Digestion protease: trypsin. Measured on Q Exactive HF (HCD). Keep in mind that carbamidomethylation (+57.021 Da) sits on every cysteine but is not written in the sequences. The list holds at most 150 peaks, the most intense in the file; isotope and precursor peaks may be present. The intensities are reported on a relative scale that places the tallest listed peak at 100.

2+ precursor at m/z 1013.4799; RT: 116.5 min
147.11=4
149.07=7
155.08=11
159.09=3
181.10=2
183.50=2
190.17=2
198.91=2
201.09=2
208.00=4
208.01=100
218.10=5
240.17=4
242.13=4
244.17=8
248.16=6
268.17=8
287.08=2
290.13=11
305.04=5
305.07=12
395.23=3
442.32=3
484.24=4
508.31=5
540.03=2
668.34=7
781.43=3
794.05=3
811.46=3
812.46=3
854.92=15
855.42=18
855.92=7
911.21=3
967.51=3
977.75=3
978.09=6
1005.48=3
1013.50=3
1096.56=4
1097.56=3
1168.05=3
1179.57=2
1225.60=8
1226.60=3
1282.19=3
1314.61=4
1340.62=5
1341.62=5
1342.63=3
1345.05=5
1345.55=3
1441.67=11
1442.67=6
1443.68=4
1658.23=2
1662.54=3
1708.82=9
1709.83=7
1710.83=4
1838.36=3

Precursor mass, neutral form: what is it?
In daltons, 2024.945, from (m/z − 1.00728) × 2.

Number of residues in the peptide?
16 residues.

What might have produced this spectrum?
WMPGITDEEWLCLFTK
Confidence: almost certain

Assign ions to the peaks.
y_1 147.11, y_2 248.16, y_3 395.23, y_4 508.31, y_5 668.34, y_6 781.43, y_7 967.51, y_8 1096.56, y_9 1225.60, y_10 1340.62, y_11 1441.67, y_14 1708.82, y_14^2 854.92, a_2 290.13, int. PGI 268.17, int. PGITD 484.24, imm(W) 159.09, y_14^2 13C 855.42, y_14^2 13C2 855.92, y_8 13C 1097.56, y_9 13C 1226.60, y_10 13C 1341.62, y_10 13C2 1342.63, y_11 13C 1442.67, y_11 13C2 1443.68, y_14 13C 1709.83, y_14 13C2 1710.83

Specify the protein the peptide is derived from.
Afamin (Afm, O89020), residues 557 to 572.